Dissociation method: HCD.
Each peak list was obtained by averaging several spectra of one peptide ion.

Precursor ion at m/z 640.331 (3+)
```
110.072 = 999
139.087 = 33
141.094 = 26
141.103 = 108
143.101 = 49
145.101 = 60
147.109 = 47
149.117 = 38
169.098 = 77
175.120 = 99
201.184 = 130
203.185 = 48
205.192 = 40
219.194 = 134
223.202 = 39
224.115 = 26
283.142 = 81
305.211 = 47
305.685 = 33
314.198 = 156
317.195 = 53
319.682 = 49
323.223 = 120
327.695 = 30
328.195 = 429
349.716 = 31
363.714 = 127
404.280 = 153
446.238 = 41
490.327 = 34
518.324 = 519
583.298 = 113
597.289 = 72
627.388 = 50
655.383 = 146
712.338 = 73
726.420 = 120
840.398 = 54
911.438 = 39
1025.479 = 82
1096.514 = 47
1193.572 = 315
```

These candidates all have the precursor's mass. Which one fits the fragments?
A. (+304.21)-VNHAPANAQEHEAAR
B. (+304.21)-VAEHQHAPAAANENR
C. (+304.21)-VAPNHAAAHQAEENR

Candidate A.

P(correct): 0.99
Peaks accounted for: 110.07 -> immonium H, 141.10 -> int. AP-CO, 169.10 -> int. AP, 175.12 -> y1, 283.14 -> int. PAN, 305.21 -> cleaved tag, 317.20 -> y3, 319.68 -> b3-NH3^2, 328.20 -> b3^2, 363.71 -> b4^2, 404.28 -> b1, 446.24 -> y4, 490.33 -> a2, 518.32 -> b2, 583.30 -> y5, 597.29 -> y11^2, 627.39 -> a3, 655.38 -> b3, 712.34 -> y6, 726.42 -> b4, 840.40 -> y7, 911.44 -> y8, 1025.48 -> y9, 1096.51 -> y10, 1193.57 -> y11